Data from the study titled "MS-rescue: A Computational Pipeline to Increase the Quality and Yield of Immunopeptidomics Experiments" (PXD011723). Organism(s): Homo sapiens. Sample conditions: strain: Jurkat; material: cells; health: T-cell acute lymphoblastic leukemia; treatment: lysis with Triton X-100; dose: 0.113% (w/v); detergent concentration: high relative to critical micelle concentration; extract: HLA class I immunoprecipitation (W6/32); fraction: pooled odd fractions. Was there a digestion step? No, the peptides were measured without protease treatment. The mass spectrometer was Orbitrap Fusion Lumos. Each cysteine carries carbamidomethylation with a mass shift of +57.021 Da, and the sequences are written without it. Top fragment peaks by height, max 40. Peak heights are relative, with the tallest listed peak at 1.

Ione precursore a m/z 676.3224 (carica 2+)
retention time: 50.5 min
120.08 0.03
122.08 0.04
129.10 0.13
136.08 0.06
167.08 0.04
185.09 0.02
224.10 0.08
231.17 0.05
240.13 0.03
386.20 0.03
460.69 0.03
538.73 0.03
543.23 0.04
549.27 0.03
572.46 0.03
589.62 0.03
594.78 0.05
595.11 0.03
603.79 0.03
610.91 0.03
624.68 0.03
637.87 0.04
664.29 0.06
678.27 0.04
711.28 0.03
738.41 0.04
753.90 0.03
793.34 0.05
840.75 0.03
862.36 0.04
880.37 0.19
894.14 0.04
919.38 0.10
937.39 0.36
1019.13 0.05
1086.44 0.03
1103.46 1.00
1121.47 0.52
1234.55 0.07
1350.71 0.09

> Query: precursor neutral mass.
Take the m/z, subtract 1.00728, multiply what remains by 2, and you get 1350.630 Da.

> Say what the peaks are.
136.08 immonium Y; 167.08 PS-H2O internal; 185.09 PS internal; 231.17 y2; 240.13 b2-NH3; 386.20 b3; 549.27 b4; 664.29 b5; 793.34 b6; 862.36 b7-H2O; 880.37 b7; 919.38 b8-H2O; 937.39 b8; 1103.46 b10-H2O; 1121.47 b10; 1234.55 b11

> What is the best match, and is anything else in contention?
KQEYDESGPSIV (prob. 99%)

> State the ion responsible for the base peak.
The signal at m/z 1103.46 corresponds to b10-H2O, namely the first 10 residues (KQEYDESGPS), charge 1+ after loss of water.

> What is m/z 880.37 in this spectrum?
At m/z 880.37: b7, corresponding to the first 7 residues (KQEYDES), charge 1+.

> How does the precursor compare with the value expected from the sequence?
Calculation gives m/z 676.3224, hence an error of -0.1 ppm.